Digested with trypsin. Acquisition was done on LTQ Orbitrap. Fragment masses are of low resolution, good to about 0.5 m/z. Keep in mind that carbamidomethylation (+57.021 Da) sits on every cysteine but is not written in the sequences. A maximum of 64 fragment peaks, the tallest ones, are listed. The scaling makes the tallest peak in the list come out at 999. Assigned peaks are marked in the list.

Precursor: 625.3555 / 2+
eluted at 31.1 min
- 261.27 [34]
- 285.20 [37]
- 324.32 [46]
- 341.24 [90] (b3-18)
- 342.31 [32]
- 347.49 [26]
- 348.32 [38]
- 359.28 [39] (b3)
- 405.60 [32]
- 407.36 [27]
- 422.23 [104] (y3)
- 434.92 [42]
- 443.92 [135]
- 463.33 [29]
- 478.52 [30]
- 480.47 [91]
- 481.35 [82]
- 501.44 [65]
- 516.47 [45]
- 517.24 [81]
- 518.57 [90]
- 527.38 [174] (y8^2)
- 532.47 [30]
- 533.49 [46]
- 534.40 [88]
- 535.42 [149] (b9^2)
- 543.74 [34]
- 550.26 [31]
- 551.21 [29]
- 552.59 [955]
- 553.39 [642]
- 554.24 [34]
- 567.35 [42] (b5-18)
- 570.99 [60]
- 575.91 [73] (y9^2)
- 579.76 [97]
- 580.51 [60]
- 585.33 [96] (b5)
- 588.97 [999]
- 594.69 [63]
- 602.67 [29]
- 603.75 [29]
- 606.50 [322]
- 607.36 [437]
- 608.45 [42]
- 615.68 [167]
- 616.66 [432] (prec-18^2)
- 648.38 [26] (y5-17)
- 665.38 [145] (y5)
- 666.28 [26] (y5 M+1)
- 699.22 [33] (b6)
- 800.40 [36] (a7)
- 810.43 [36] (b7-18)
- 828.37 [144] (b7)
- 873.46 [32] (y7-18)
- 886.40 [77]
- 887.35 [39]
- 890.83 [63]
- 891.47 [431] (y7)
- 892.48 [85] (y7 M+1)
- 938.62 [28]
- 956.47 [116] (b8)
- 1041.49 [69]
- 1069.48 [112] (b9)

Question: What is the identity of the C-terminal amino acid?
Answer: It is arginine (R).

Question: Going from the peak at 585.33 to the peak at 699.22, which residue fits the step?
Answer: The residue matching the gap of 113.89 is asparagine (N), residue mass 114.04.

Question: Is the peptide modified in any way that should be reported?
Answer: Yes, the peptide is modified: a heavy SILAC label on R3 and a heavy SILAC label on R10.

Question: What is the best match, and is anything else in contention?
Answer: VPR(+6.02)PENEQLR(+6.02) (99%)

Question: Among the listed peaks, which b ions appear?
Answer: b3, b5, b6, b7, b8 and b9.

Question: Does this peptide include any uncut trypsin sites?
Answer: No.

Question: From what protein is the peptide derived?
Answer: Protein LSM14 homolog A (Lsm14a, Q8K2F8), residues 244 to 253.

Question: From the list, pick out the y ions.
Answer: y3, y5, y7, y8 and y9.